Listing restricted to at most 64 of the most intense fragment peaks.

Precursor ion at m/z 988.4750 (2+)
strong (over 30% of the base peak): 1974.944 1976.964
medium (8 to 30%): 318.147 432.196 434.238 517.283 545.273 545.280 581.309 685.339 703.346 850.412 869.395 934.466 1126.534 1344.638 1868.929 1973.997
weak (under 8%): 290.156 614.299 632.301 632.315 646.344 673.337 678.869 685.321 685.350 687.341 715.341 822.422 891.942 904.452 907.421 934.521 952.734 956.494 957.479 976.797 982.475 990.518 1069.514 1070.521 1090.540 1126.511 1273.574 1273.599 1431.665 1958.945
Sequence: (+57.02)-M(+15.99)INISAFGSIC(+57.02)QFTASR (prob. 0.75)
Measured neutral mass: 1974.935 Da
Peak identities:
ion	m/z
b4	545.273
y7	869.395
y12	1344.638
b3	432.196
b6	703.346
y10	1126.534
b2	318.147
b6-H2O	685.339
b7	850.412
y4	434.238
y5	581.309
a4	517.283
y13	1431.665
y11	1273.599
a2	290.156
b5	632.301
b8	907.421
b5-H2O	614.299
y8	982.475
a7	822.422
b10-NH3	1090.540
y9 13C	1070.521
y9	1069.514

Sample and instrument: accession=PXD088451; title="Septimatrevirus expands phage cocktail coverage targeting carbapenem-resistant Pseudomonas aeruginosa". The proteins were cleaved with trypsin. Acquired on timsTOF HT.